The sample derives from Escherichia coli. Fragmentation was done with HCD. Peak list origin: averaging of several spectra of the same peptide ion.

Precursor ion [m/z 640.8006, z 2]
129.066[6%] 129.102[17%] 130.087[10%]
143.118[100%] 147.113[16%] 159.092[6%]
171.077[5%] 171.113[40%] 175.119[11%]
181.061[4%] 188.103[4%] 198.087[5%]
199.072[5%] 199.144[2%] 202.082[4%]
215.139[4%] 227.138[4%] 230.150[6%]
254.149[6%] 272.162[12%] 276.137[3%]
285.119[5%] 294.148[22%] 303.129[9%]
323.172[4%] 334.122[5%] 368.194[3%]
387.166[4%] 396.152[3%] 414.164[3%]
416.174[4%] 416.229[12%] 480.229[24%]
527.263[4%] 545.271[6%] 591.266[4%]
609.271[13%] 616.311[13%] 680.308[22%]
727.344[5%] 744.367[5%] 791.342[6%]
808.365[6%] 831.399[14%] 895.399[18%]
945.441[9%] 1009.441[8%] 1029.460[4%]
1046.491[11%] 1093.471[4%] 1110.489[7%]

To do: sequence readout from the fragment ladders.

Precursor neutral mass is 1279.587 Da (m/z 640.8006, charge state 2+).

y series, reading in from the C-terminus, initial value water plus a proton (19.018):
y1 147.113: +128.095 = K
y2 294.148: +147.035 = M(+15.99)
y3 480.229: +186.081 = W
y4 609.271: +129.042 = E
y5 680.308: +71.037 = A
y6 808.365: +128.057 = Q
y7 895.399: +87.034 = S
y8 1009.441: +114.042 = N
y9 1110.489: +101.048 = T
Going from the last y ion to the whole peptide (MH+): 170.10 = tentatively A + V, or G + L/I, order unknown

b-ion ladder, read starting at the N-terminus, from a single proton (1.007):
b2 171.113: +170.106 = tentatively A + V, or G + L/I, order unknown
b3 272.162: +101.049 = T

These steps get as far as {170.106}TNSQAEWM[Oxidation]K, leaving the gaps open.

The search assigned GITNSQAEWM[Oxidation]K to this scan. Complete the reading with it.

GI weighs 170.106, for the gap of 170.106.
The whole peptide comes to 1279.587 Da, against 1279.587 measured.

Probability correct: 99%
Peak annotations:
y1: 147.11
y2: 294.15
y3: 480.23
y4: 609.27
y5: 680.31
y6: 808.37
y7: 895.40
y8: 1009.44
y9: 1110.49
b2: 171.11
b3: 272.16
y1-H2O: 129.10
y1-NH3: 130.09
y2-CH4SO: 230.15
y2-H2O: 276.14
y3-CH4SO: 416.23
y4-CH4SO: 545.27
y4-H2O: 591.27
y5-CH4SO: 616.31
y6-CH4SO: 744.37
y6-NH3: 791.34
y7-CH4SO: 831.40
y8-CH4SO: 945.44
y9-CH4SO: 1046.49
y9-NH3: 1093.47
b3-H2O: 254.15
b4-H2O: 368.19
a2: 143.12
internal-NS: 202.08
internal-IT: 215.14
internal-TNS-H2O: 285.12
internal-TNS: 303.13
internal-WM[Oxidation]: 334.12
internal-AEW: 387.17
internal-SQAE: 416.17
imm(W): 159.09